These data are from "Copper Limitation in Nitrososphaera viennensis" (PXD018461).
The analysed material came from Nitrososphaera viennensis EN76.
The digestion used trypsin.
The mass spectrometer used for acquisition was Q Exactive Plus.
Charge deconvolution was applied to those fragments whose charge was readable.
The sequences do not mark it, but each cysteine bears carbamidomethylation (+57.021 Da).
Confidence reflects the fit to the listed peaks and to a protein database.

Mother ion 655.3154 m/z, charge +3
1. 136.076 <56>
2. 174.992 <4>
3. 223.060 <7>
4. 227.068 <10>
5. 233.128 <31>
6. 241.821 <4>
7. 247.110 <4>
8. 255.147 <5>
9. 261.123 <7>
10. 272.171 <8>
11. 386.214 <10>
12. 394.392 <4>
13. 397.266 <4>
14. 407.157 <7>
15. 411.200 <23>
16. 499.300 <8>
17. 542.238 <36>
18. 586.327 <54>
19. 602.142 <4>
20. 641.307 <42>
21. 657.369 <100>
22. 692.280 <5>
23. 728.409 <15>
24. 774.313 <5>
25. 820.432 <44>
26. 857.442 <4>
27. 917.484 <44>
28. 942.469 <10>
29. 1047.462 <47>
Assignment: SSVHMVYQDPYASLNPR 99%
Modifications: none | Precursor error: -0.7 ppm | Share of listed intensity explained: 87% | Backbone bonds with an ion: 10 of 16 | Organism: Nitrososphaera viennensis | Precursor neutral mass: 1962.924 Da
Peak annotations:
| m/z | ion |
|---|---|
| 136.076 | imm. Y |
| 233.128 | internal PY-CO |
| 255.147 | y2-NH3 |
| 261.123 | internal PY |
| 272.171 | y2 |
| 386.214 | y3 |
| 407.157 | internal YQD |
| 411.200 | b4 |
| 499.300 | y4 |
| 542.238 | b5 |
| 586.327 | y5 |
| 641.307 | b6 |
| 657.369 | y6 |
| 820.432 | y7 |
| 917.484 | y8 |
| 1047.462 | b9 |